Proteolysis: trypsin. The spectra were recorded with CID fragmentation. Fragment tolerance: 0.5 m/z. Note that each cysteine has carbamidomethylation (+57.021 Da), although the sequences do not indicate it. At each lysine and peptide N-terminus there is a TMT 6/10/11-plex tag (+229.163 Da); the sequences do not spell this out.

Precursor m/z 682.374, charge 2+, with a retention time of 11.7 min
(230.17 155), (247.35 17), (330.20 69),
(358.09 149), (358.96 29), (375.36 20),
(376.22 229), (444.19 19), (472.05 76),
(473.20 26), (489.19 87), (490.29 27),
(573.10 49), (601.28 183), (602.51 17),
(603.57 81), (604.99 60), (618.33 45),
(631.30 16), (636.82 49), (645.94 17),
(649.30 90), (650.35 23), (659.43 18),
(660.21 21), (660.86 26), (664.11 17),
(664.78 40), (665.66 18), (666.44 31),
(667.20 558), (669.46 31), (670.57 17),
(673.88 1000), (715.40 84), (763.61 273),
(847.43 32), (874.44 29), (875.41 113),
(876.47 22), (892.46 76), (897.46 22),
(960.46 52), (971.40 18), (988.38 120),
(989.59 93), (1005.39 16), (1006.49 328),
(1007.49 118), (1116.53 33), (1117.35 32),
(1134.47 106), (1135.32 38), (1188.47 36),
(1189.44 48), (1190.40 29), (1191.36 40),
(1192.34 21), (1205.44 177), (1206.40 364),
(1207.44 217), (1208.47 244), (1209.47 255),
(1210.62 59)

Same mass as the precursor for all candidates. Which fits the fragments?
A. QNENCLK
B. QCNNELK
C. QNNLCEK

A = QNENCLK.

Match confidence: 0.99
Fragment annotation:
- a1, 330.20
- b1, 358.09
- b1 M+1, 358.96
- y1, 376.22
- a2, 444.19
- y2, 489.19
- y2 M+1, 490.29
- b3, 601.28
- y3-H2O, 631.30
- y3, 649.30
- y3 M+1, 650.35
- b4, 715.40
- y4, 763.61
- a5, 847.43
- y5-H2O, 874.44
- b5, 875.41
- b5 M+1, 876.47
- y5, 892.46
- a6, 960.46
- b6-NH3, 971.40
- b6, 988.38
- y6, 1006.49
- y6 M+1, 1007.49